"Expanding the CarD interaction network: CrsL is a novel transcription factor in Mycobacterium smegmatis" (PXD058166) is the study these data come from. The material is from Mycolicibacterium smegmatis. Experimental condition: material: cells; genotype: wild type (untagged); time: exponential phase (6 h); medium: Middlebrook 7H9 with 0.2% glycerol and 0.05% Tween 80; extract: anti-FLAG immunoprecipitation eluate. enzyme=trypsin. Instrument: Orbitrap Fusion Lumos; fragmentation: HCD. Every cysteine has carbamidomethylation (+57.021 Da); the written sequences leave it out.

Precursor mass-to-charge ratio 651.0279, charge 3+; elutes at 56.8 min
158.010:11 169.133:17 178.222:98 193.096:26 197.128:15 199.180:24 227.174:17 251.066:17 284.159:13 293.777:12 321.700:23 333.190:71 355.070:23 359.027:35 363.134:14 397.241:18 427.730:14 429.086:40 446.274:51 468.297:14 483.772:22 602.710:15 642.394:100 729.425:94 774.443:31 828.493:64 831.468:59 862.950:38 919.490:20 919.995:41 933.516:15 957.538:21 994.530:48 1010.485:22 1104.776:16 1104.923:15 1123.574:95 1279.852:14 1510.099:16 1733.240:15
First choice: ILDRLYGYEVSPVLWK, probability 99%
Mods: none | Chemical formula: C94H143N21O24 | Calculated monoisotopic mass: 1950.0615 Da | Precursor error: +0.2 ppm | Share of listed intensity explained: 65% | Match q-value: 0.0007 | From protein: DNA topoisomerase 1 (topA, A0R5D9) | Taxon: Mycolicibacterium smegmatis | Precursor neutral mass: 1950.062 Da | Order taken from the database: D3-Y6, P12-V13, W15-K16
Peak labels: [(169.133, "int PV-CO"), (197.128, "int PV"), (199.180, "a(2)"), (227.174, "b(2)"), (284.159, "int VSP"), (321.700, "y(5)²⁺"), (333.190, "y(2)"), (397.241, "int SPVL"), (446.274, "y(3)"), (642.394, "y(5)"), (729.425, "y(6)"), (774.443, "b(6)"), (828.493, "y(7)"), (831.468, "b(7)"), (862.950, "y(14)²⁺"), (919.490, "y(15)²⁺"), (919.995, "y(15)²⁺ isotope"), (957.538, "y(8)"), (994.530, "b(8)"), (1123.574, "b(9)")]